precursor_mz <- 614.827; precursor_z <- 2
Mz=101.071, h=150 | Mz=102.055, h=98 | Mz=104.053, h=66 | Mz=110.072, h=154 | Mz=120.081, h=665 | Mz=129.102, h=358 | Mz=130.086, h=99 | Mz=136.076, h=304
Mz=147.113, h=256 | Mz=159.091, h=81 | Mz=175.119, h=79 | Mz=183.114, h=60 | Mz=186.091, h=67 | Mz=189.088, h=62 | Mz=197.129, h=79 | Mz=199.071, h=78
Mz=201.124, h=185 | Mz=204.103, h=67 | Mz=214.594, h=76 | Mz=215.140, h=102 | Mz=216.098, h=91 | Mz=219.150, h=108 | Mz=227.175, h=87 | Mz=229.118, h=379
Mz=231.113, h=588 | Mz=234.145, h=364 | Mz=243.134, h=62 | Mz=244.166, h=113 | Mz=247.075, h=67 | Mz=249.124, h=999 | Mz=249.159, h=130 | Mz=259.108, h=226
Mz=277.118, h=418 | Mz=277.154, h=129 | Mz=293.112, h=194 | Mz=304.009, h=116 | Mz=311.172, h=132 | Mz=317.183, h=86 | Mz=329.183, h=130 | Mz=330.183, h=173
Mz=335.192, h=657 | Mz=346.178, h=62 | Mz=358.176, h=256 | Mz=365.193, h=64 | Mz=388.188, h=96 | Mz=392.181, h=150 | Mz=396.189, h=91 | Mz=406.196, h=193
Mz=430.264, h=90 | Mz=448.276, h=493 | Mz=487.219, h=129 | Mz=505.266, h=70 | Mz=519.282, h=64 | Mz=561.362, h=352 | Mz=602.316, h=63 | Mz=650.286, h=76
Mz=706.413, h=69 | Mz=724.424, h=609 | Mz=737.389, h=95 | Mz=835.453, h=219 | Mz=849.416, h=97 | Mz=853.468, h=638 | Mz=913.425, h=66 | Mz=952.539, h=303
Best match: EFVEYILTSK (very high, 99%)
Elemental formula: C58H89N11O18 | Intensity explained: 76% | Cleavages seen: 8 of 9 | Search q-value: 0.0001 | From protein: Molybdate ABC transporter, periplasmic molybdate-binding protein (modA, A0AAI8MMB2) | Taxon: Helicobacter cinaedi
Fragment annotation: 102.055 a1, 120.081 imm(F), 129.102 y1-H2O, 130.086 y1-NH3, 136.076 imm(Y), 147.113 y1, 189.088 internal TS, 197.129 internal LT-H2O, 201.124 internal VE-CO, 215.140 internal LT, 227.175 internal IL, 229.118 internal VE, 234.145 y2, 249.124 a2, 249.159 internal YI-CO, 259.108 b2-H2O, 277.118 b2, 277.154 internal YI, 293.112 internal EY, 317.183 y3-H2O, 335.192 y3, 358.176 b3-H2O, 388.188 internal EYI-H2O, 392.181 internal VEY, 406.196 internal EYI, 430.264 y4-H2O, 448.276 y4, 487.219 b4-H2O, 505.266 internal VEYI, 519.282 internal EYIL, 561.362 y5, 650.286 b5-H2O, 706.413 y6-H2O, 724.424 y6, 835.453 y7-H2O, 853.468 y7, 952.539 y8

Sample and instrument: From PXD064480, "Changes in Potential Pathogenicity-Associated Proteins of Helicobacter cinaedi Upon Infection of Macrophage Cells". Source organism: Helicobacter cinaedi CCUG 18818 = ATCC BAA-847. The sample: strain: ATCC BAA-847. Proteins were subjected to digestion with trypsin. Acquired on Q Exactive HF.